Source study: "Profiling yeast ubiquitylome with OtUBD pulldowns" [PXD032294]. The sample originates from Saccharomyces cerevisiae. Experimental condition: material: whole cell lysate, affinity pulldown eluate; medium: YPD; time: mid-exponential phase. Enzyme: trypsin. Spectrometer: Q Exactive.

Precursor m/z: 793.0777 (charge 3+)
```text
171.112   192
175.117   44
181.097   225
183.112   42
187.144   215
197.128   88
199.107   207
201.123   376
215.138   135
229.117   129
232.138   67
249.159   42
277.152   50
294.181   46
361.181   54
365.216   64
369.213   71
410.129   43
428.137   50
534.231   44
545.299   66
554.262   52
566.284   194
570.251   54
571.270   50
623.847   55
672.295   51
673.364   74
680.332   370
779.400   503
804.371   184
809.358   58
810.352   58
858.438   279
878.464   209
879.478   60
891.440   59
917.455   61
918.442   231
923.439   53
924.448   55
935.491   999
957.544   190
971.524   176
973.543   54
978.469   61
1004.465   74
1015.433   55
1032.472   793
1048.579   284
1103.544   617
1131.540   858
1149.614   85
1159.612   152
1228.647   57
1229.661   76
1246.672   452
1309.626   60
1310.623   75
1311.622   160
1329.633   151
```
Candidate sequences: {"DLGDDRVFNVPTIGVVNSNFAK": "high"}
Molecular formula: C105H165N29O34 | Monoisotopic mass: 2376.2074 Da | Precursor error: +1.6 ppm | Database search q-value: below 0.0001 | Source protein: Nucleoporin NUP85 (NUP85, P46673) | Position in protein: 117-138
Fragment annotation: 171.11: internal LG; 181.10: internal PT-H2O; 183.11: y3²⁺; 187.14: internal TI-CO; 197.13: internal VP; 199.11: internal PT; 201.12: a2; 215.14: internal TI; 229.12: b2; 365.22: y3; 369.21: internal PTIG; 566.28: y5; 623.85: y12²⁺; 672.30: b6; 673.36: y13²⁺; 680.33: y6; 779.40: y7; 878.46: y8; 918.44: b8; 935.49: y9; 1015.43: b9-NH3; 1032.47: b9; 1048.58: y10; 1103.54: a10; 1131.54: b10; 1149.61: y11; 1228.65: y12-H2O; 1229.66: y12-NH3; 1246.67: y12; 1311.62: b12-H2O; 1329.63: b12